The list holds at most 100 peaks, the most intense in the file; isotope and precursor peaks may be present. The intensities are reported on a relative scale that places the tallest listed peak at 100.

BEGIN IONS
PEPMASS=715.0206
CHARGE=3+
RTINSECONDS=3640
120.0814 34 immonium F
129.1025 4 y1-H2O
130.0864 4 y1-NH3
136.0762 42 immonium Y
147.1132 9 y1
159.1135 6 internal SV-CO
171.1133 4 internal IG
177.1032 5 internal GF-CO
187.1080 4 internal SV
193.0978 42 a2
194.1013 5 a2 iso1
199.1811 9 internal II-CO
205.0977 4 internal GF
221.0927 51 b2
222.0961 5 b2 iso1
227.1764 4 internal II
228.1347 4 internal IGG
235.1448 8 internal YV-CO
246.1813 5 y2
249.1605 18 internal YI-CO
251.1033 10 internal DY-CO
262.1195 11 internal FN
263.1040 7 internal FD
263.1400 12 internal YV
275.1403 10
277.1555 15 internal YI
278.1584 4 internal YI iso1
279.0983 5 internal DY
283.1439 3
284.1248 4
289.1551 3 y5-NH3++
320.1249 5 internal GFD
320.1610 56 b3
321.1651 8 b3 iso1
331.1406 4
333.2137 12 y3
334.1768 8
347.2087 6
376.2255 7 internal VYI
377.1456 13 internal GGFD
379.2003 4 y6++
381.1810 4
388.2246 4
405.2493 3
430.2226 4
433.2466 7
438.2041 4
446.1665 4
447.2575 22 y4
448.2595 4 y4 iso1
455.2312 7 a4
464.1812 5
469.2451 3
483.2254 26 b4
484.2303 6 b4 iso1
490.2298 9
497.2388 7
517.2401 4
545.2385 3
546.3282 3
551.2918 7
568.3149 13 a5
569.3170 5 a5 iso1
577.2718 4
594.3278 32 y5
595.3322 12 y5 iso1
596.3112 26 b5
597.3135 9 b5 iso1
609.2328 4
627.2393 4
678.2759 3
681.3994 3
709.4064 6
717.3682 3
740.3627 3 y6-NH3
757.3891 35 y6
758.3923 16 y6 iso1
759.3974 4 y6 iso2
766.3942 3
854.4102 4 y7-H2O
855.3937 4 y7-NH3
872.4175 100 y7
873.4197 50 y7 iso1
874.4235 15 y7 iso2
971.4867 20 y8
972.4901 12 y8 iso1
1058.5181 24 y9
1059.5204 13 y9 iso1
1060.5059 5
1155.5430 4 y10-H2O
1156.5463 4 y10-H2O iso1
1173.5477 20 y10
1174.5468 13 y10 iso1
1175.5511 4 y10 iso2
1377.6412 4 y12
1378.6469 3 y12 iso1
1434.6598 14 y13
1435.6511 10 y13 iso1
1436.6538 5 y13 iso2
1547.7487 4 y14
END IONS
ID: GYVYIIGGFDSVDYFNSVK
Assignment confidence: very strong
Modified residues: none; Error: +4.2 ppm; Intensity explained: 87%; Bond coverage: 16 of 18; Protein match: Kelch-like protein 10 (KLHL10, Q6JEL2); Residues: 339-357; Observed mass: 2142.040 Da

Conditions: The sample derives from Homo sapiens. Proteolysis was carried out with trypsin. Which fragmentation method? HCD.